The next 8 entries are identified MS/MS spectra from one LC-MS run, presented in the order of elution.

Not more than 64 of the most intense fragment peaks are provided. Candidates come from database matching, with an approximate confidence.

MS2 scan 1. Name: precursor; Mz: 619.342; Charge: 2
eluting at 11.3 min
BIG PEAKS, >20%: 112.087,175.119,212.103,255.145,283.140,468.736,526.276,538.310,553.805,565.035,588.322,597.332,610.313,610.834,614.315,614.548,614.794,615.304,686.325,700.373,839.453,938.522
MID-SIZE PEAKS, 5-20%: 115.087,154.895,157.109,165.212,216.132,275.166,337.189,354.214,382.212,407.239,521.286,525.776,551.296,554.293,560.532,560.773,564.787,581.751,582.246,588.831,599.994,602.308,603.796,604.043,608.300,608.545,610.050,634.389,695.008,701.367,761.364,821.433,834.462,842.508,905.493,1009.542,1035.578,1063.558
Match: GGPAVRPAQAGTR - 0.99
Theoretical neutral mass: 1236.6687 Da
From protein: DUF58 domain-containing protein (FRAAL2158, Q0RNS9)
Interpreted peaks: y1+ at 175.119, y7+ at 700.373, b3+ at 212.103, b4+ at 283.140, b5+ at 382.212, b6+ at 538.310, b9+ at 834.462, b10+ at 905.493, b12+ at 1063.558, y1-H2O+ at 157.109, y8-NH3+ at 839.453, y9-NH3+ at 938.522, y10-NH3+ at 1009.542, y11-NH3++ at 553.805, b6-NH3+ at 521.286, a4+ at 255.145, a5+ at 354.214, precursor-NH3++ at 610.834, imm. R-NH3 at 112.087

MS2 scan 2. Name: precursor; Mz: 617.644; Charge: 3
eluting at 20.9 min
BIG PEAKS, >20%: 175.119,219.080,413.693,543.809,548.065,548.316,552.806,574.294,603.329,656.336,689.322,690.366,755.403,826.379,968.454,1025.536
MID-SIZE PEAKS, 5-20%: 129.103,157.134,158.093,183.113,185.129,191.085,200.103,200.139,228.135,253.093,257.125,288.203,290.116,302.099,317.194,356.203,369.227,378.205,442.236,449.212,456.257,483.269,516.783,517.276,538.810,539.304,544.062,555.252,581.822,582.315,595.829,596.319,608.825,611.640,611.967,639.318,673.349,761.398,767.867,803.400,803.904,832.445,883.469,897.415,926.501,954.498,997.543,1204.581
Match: GRELAEVQAAHDGAEAAR - 0.99
Theoretical neutral mass: 1849.9031 Da
From protein: NAD(+) kinase (FRAAL0513, Q0RTB3)
Interpreted peaks: y1+ at 175.119, y3+ at 317.194, y5+ at 517.276, y6+ at 574.294, y7+ at 689.322, y8+ at 826.379, y8++ at 413.693, y9+ at 897.415, y9++ at 449.212, y10+ at 968.454, b4+ at 456.257, b6+ at 656.336, b7+ at 755.403, b7++ at 378.205, b8+ at 883.469, b8++ at 442.236, b9+ at 954.498, b10+ at 1025.536, b12++ at 639.318, b15++ at 767.867, y1-NH3+ at 158.093, a9+ at 926.501, a10+ at 997.543, precursor-H2O+++ at 611.640, precursor-NH3+++ at 611.967, internal LA-CO at 157.134, internal LA at 185.129, internal QA at 200.103, internal VQ-CO at 200.139, internal VQ at 228.135, internal HD at 253.093
Likely also present: M[Oxidation]AAGQAVADDAAAPHSPPR/3 at m/z 616.96, with b2+ at 219.080, b3+ at 290.116, y3+ at 369.227, y6+ at 690.366, y8+ at 832.445

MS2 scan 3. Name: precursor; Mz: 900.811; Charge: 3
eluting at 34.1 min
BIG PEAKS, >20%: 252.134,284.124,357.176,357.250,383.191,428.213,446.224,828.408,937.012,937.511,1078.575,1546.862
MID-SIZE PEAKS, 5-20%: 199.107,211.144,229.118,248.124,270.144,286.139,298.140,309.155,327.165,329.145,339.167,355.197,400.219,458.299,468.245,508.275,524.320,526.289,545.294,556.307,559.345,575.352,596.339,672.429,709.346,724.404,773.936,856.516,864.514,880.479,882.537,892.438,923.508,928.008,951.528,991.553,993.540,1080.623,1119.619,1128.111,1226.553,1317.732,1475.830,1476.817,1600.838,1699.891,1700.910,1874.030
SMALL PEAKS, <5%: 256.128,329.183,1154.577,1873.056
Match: AVDAAKPAGVAKPAEVAPTQPGEVPTASA - 0.90
Theoretical neutral mass: 2699.4130 Da
From protein: Small heat shock protein (FRAAL1882, Q0RPJ9)
Interpreted peaks: y3+ at 248.124, y5+ at 446.224, y6+ at 545.294, y9+ at 828.408, y12+ at 1154.577, b3+ at 286.139, b4+ at 357.176, b5+ at 428.213, b6+ at 556.307, b8+ at 724.404, b10+ at 880.479, b11+ at 951.528, b16+ at 1475.830, b17+ at 1546.862, b17++ at 773.936, b20++ at 937.012, b23++ at 1078.575, b24++ at 1128.111, b4-H2O+ at 339.167, b6-NH3++ at 270.144, b20-H2O++ at 928.008, a4+ at 329.183, a5+ at 400.219, internal PT at 199.107, internal EV at 229.118, internal PGE at 284.124, internal PAE at 298.140, internal PTQ-H2O at 309.155, internal PTQ at 327.165, internal PGEV at 383.191, internal PAEVA at 468.245, internal PAGVAK at 524.320, b20++ isotope at 937.511

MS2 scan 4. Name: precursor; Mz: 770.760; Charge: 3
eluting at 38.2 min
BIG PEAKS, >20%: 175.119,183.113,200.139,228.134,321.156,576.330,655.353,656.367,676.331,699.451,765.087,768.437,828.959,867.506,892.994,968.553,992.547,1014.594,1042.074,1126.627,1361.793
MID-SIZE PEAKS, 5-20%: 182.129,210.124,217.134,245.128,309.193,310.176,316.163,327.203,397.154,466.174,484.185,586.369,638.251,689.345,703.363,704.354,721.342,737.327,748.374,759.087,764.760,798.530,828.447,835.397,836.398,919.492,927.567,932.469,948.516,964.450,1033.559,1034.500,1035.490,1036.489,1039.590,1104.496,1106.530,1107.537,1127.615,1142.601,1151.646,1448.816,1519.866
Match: QVVAQGAHASPLHSEVLALQVR - 0.99
Theoretical neutral mass: 2309.2604 Da
From protein: Protein kinase domain-containing protein (FRAAL5154, Q0RFF1)
Interpreted peaks: y1+ at 175.119, y5+ at 586.369, y6+ at 699.451, y7+ at 798.530, y8+ at 927.567, y9+ at 1014.594, y10+ at 1151.646, y10++ at 576.330, y12+ at 1361.793, y13+ at 1448.816, y14+ at 1519.866, y15++ at 828.959, y17++ at 892.994, y19++ at 992.547, y20++ at 1042.074, b2+ at 228.134, b3+ at 327.203, y18-NH3++ at 948.516, y20-NH3++ at 1033.559, b2-H2O+ at 210.124, b3-H2O+ at 309.193, b3-NH3+ at 310.176, b10-NH3+ at 932.469, b12-NH3+ at 1142.601, b15-NH3++ at 748.374, a2+ at 200.139, precursor-H2O+++ at 764.760, precursor-NH3+++ at 765.087

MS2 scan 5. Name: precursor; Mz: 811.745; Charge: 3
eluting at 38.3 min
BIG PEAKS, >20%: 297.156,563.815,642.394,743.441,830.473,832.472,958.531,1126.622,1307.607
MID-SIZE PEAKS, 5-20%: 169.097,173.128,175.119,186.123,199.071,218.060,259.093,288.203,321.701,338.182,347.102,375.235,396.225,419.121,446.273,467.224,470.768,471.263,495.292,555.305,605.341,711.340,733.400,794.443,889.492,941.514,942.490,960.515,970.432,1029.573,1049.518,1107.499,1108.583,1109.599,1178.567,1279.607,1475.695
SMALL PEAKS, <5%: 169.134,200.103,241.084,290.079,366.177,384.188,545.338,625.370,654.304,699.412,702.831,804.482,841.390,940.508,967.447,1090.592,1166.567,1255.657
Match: TVHPGIQVGC[Carbamidomethyl]EEPAQSTPVASLR - 0.99
Theoretical neutral mass: 2432.2118 Da
From protein: DUF4232 domain-containing protein (FRAAL4936, Q0RG12)
Interpreted peaks: y1+ at 175.119, y2+ at 288.203, y3+ at 375.235, y4+ at 446.273, y5+ at 545.338, y6+ at 642.394, y6++ at 321.701, y7+ at 743.441, y8+ at 830.473, y9+ at 958.531, y10+ at 1029.573, y11+ at 1126.622, y11++ at 563.815, y12+ at 1255.657, b3+ at 338.182, b6+ at 605.341, b7+ at 733.400, b8+ at 832.472, b9+ at 889.492, b10+ at 1049.518, b11+ at 1178.567, b12+ at 1307.607, b12++ at 654.304, b13++ at 702.831, b14+ at 1475.695, y6-NH3+ at 625.370, y9-NH3+ at 941.514, y9-H2O++ at 470.768, y11-NH3+ at 1109.599, y11-NH3++ at 555.305, a2+ at 173.128, a12+ at 1279.607, internal PA at 169.097, internal AQ at 200.103, internal GC[Carbamidomethyl] at 218.060, internal EE-H2O at 241.084, internal EE at 259.093, internal C[Carbamidomethyl]E at 290.079, internal PAQ at 297.156, internal GC[Carbamidomethyl]E at 347.102, internal PAQS at 384.188, internal PGIQ at 396.225, internal C[Carbamidomethyl]EE at 419.121, internal PGIQV at 495.292

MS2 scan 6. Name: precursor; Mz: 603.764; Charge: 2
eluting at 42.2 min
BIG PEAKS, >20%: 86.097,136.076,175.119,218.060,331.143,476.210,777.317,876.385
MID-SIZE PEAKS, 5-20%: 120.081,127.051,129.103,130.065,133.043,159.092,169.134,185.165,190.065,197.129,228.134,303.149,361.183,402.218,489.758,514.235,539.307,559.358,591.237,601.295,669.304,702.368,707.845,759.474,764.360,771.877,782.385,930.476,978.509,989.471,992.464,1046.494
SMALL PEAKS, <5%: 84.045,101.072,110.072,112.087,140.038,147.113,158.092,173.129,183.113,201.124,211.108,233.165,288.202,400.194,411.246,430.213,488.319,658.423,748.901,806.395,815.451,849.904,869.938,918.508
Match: C[Carbamidomethyl]GLVWDDADR - 0.99
Theoretical neutral mass: 1205.5135 Da
From protein: Aldo/keto reductase (FRAAL0602, Q0RT27)
Interpreted peaks: y1+ at 175.119, y3+ at 361.183, y4+ at 476.210, y5+ at 591.237, y6+ at 777.317, y7+ at 876.385, y8+ at 989.471, y9+ at 1046.494, b2+ at 218.060, b3+ at 331.143, b4+ at 430.213, y1-NH3+ at 158.092, a1+ at 133.043, a2+ at 190.065, a3+ at 303.149, a4+ at 402.218, imm. L/I at 86.097, imm. R-NH3 at 112.087, imm. W at 159.092

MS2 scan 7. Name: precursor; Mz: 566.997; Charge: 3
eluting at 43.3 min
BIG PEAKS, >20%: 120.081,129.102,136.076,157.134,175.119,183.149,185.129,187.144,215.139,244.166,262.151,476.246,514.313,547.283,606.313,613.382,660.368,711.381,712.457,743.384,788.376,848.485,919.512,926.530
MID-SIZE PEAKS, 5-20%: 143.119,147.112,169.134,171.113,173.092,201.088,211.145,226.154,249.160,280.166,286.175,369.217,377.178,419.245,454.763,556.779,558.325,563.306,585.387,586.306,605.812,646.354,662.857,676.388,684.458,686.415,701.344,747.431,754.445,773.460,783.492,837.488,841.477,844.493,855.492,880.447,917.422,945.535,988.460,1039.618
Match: VKTASAPVTAILAVDSR - 0.99
Theoretical neutral mass: 1697.9676 Da
From protein: NADH dehydrogenase/NAD(P)H nitroreductase (FRAAL5471, Q0REK4)
Interpreted peaks: y1+ at 175.119, y2+ at 262.151, y3+ at 377.178, y4+ at 476.246, y5+ at 547.283, y6+ at 660.368, y7+ at 773.460, y8+ at 844.493, y9+ at 945.535, b6+ at 558.325, b8+ at 754.445, b9+ at 855.492, b10+ at 926.530, b11+ at 1039.618, b2-NH3+ at 211.145, b8-NH3++ at 369.217, b9-H2O+ at 837.488, b9-H2O++ at 419.245, b10-H2O++ at 454.763, internal TAI at 286.175
Likely also present: RPLFVVAESDLNDPK/3 at m/z 567.31, with y1+ at 147.112, y2+ at 244.166, b4+ at 514.313, b5+ at 613.382, y6+ at 701.344, b7+ at 783.492, y7+ at 788.376, y8+ at 917.422, y9+ at 988.460

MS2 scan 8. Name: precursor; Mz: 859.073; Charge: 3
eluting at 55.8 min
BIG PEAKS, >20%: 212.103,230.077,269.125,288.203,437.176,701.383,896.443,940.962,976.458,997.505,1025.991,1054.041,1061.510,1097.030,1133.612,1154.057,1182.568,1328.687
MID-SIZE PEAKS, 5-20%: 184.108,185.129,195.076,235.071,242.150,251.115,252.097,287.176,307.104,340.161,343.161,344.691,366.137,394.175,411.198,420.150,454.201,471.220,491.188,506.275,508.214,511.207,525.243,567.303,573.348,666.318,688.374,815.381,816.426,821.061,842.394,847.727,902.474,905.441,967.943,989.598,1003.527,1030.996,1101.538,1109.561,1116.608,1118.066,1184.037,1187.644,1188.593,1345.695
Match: NPGNAAVC[Carbamidomethyl]C[Carbamidomethyl]TEGILALMDDRELR - 0.99
Theoretical neutral mass: 2574.1989 Da
From protein: Protease HtpX homolog (htpX, Q0RRU7)
Interpreted peaks: y2+ at 288.203, y4+ at 573.348, y4++ at 287.176, y5+ at 688.374, y5++ at 344.691, y12++ at 701.383, y14++ at 816.426, y15++ at 896.443, y16++ at 976.458, y17++ at 1025.991, y18++ at 1061.510, y19++ at 1097.030, y20++ at 1154.057, y21++ at 1182.568, y22+++ at 821.061, b2+ at 212.103, b3+ at 269.125, b5+ at 454.201, b6+ at 525.243, y9-NH3+ at 1101.538, y16-NH3++ at 967.943, b2-NH3+ at 195.076, b3-H2O+ at 251.115, b3-NH3+ at 252.097, b4-NH3+ at 366.137, b5-NH3+ at 437.176, b6-NH3+ at 508.214, a2+ at 184.108, internal LA at 185.129, internal AAV at 242.150, internal PGNA at 340.161, internal PGNAA at 411.198
Likely also present: DNLQIIAEASGHPDITPALDSFPR/3 at m/z 859.77, with b2+ at 230.077, b3+ at 343.161, b4+ at 471.220, y4+ at 506.275, y8+ at 902.474, y9+ at 1003.527, y10+ at 1116.608, y12+ at 1328.687

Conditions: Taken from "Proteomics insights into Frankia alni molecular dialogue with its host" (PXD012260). In terms of species, the sample is from Frankia alni ACN14a. Conditions of this sample: strain: ACN14a. The sample was digested using trypsin. Instrument = Q Exactive.